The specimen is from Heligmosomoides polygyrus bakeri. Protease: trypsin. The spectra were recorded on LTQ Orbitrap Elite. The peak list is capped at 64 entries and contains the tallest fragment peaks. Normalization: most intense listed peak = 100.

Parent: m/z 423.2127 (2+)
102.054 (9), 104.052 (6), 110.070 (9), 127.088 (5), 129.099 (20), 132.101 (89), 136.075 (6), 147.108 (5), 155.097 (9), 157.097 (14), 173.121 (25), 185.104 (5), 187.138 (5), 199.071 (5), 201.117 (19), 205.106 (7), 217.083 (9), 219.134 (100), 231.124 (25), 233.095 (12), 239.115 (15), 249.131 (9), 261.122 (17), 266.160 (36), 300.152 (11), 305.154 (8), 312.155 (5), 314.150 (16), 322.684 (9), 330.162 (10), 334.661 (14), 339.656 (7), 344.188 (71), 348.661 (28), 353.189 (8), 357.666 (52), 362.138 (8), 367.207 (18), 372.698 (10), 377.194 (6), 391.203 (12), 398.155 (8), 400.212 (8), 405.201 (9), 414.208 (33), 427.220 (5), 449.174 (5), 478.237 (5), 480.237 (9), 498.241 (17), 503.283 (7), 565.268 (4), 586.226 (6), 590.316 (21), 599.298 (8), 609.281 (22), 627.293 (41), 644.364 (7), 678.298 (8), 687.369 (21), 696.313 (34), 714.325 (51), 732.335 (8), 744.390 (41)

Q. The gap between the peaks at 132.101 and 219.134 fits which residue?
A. A residue mass of 87.032, that of serine (S), matches the observed gap of 87.033.

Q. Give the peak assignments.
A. 219.134 y2, 132.101 y1, 357.666 b6++, 714.325 b6, 627.293 b5, 266.160 b2, 696.313 b6-H2O, 414.208 prec-H2O++, 348.661 b6-H2O++, 609.281 b5-H2O, 367.207 b3, 498.241 b4, 314.150 b5++, 239.115 internal HT, 233.095 internal TM, 330.162 y3-H2O, 249.131 b2-NH3, 102.054 imm. E, 480.237 b4-H2O, 217.083 internal ES, 110.070 imm. H, 362.138 internal TME, 599.298 a5, 104.052 imm. M, 199.071 internal ES-H2O

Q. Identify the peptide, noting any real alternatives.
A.
  KHTMESL | 90%

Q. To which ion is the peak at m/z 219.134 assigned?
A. At m/z 219.134: y2, corresponding to the last 2 residues (SL), charge 1+.